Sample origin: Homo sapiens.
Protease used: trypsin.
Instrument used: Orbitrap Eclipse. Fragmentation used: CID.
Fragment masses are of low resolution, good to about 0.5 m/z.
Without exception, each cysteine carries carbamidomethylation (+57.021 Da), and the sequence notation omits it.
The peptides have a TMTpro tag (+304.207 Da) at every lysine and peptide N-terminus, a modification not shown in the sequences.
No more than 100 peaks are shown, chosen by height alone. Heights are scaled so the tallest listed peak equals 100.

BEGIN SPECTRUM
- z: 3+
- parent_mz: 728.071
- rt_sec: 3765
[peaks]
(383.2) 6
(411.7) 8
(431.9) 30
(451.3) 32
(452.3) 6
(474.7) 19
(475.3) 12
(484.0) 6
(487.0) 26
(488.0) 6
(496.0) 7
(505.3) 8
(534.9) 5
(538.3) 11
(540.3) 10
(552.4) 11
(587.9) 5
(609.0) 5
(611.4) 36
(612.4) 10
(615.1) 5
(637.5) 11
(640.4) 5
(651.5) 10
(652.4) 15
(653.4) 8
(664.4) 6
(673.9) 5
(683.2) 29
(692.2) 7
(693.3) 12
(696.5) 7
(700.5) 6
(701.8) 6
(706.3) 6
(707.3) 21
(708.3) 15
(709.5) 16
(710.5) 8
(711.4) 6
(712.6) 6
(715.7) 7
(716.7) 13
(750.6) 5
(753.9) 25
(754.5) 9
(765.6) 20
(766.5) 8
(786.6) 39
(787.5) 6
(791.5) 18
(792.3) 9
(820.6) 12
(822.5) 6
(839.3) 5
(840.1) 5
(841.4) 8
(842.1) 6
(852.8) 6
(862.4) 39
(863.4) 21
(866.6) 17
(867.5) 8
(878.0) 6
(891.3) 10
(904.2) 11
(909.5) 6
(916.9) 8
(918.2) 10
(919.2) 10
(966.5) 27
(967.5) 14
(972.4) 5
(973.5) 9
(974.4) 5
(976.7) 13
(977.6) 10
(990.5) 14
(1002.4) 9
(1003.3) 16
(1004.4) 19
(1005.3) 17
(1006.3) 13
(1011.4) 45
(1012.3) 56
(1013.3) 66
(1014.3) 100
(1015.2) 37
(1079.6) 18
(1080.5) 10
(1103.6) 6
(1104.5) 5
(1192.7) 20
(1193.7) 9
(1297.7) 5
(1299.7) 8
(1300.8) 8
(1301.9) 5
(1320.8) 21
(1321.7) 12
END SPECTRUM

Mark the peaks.
451.3 y1 | 611.4 y2 | 862.4 y4 | 431.9 y4++ | 990.5 y5 | 1103.6 y6 | 552.4 y6++ | 609.0 y7++ | 637.5 y8++ | 709.5 y10++ | 904.2 y13++ | 505.3 b2 | 652.4 b3 | 822.5 b5 | 909.5 b6 | 966.5 b7 | 1079.6 b8 | 540.3 b8++ | 1192.7 b9 | 1320.8 b10 | 786.6 b12++ | 866.6 b13++ | 707.3 y3-H2O | 973.5 y5-NH3 | 452.3 y1 isotope | 612.4 y2 isotope | 653.4 b3 isotope | 863.4 y4 isotope | 967.5 b7 isotope | 974.4 y5-NH3 isotope | 1080.5 b8 isotope | 1193.7 b9 isotope | 1321.7 b10 isotope

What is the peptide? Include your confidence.
AEFLGSGLLQHNCK
Assignment confidence: 99%

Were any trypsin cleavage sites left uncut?
Zero.